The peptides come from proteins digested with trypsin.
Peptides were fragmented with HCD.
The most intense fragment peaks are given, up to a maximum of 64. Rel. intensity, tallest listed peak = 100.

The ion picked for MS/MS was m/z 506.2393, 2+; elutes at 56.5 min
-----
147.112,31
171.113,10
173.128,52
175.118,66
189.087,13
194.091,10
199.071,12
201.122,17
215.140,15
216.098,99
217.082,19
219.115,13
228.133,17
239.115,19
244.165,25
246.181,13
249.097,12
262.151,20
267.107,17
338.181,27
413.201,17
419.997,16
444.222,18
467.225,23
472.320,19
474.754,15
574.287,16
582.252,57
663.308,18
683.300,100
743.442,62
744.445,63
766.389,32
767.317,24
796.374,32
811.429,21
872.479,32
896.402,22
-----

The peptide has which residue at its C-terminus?
Arginine (R).

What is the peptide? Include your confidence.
{"TNITDEYR": 0.99}

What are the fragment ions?
683.300 = y5; 216.098 = b2; 175.118 = y1; 582.252 = y4; 796.374 = y6; 338.181 = y2; 467.225 = y3; 413.201 = b4-NH3; 199.071 = b2-NH3

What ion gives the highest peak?
The ion observed at m/z 683.300 is y5. It represents the last 5 residues (TDEYR), charge 1+.

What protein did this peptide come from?
Poxvirus G6 (Bd3605, Q6MHE4, Bdellovibrio bacteriovorus), residues 411 to 418.